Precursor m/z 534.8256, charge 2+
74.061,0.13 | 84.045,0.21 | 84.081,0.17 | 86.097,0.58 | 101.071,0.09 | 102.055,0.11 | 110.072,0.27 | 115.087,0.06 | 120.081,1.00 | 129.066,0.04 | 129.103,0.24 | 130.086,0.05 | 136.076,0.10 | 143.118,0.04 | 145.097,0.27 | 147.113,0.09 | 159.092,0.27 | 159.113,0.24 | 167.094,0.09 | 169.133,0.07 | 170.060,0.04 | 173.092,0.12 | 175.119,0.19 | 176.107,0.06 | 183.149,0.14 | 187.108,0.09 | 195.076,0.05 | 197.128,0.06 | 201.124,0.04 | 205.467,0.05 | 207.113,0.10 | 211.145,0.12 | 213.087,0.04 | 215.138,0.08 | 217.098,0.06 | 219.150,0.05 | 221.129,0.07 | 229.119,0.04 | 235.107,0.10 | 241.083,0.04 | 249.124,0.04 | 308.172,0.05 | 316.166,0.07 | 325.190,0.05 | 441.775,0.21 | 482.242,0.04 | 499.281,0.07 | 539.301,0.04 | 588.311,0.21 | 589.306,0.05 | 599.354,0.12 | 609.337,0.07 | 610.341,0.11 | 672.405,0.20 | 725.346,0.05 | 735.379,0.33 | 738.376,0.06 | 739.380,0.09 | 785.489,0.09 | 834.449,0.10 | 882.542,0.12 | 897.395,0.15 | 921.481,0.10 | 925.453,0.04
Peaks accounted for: 147.113 (y1 +K), 672.405 (y6), 785.489 (y7 +L), 882.542 (y8 +P), 441.775 (y8 2+), 187.108 (b2 +SV), 129.103 (y1-H2O), 130.086 (y1-NH3), 159.113 (a2), 325.190 (PLN internal), 84.045 (immonium Q-NH3), 84.081 (immonium K-NH3), 86.097 (immonium L/I), 101.071 (immonium Q)
Suggested sequence: SVPLNIQGLK (0.90)
Mods: none; Matched intensity: 30%; Bond coverage: 4 of 9; Source protein: Histone-lysine N-methyltransferase NSD3 (NSD3, Q9BZ95); Position in protein: 983-992; Stretches of unproven order: S1-V2, N5-L9

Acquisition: Source species: Homo sapiens. The study examines how H3.3K27M oncohistones drive CREB5/ID1 expression to sustain stem-like states in diffuse intrinsic pontine glioma (DIPG) cells, and how CREB5 works with the chromatin remodeler BRG1. This dataset is an anti-Flag immunoprecipitation mass spectrometry experiment in DIPG cells, comparing a Flag-tagged bait with an empty vector control. Experimental condition: material: cells; extract: anti-Flag immunoprecipitation. Proteolysis: trypsin. Instrument: Q Exactive HF, HCD.